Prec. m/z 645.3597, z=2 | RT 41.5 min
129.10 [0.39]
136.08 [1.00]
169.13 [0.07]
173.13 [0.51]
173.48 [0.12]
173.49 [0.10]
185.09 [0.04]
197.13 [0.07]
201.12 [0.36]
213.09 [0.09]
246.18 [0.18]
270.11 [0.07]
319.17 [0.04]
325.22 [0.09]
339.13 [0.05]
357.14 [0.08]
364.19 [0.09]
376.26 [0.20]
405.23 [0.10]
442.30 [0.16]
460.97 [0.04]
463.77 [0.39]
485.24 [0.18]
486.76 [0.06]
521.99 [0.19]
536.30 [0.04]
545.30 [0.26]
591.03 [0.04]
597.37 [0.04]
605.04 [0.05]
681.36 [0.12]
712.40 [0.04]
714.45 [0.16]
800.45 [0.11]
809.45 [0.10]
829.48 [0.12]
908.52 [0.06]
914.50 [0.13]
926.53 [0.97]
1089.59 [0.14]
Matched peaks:
imm Y 136.08
int. PV-CO 169.13
a2 173.13
int. PD-CO 185.09
int. PV 197.13
b2 201.12
int. PD 213.09
y2 246.18
int. PDG 270.11
int. KPV 325.22
int. PDGS 357.14
b3 364.19
y4 442.30
y9++ 463.77
int. PDGSK 485.24
y10-H2O++ 536.30
y10++ 545.30
y7 714.45
y8 829.48
y9-H2O 908.52
y9 926.53
y10 1089.59
What it could be:
  SLYPDGSKPVKV	0.99
Modifications: none
Chemical formula: C59H96N14O18
Calculated mass: 1288.7027 Da
Precursor mass error: +1.7 ppm
Intensity explained: 73%
Cleavages seen: 6 of 11
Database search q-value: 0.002
Organism: Homo sapiens

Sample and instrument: Source organism: Homo sapiens. The sample: run type: fraction series; strain: SK-N-MC expressing HLA-A*02:01; material: cells; health: Ewing sarcoma; treatment: interferon gamma; dose: 100 IU/mL; time: 24 h; extract: HLA class I peptides (bb7.2 immunoprecipitation); fraction: 5. The analysis was done without digesting the sample with a protease. The instrument in this experiment was Orbitrap Fusion; ions were fragmented by HCD.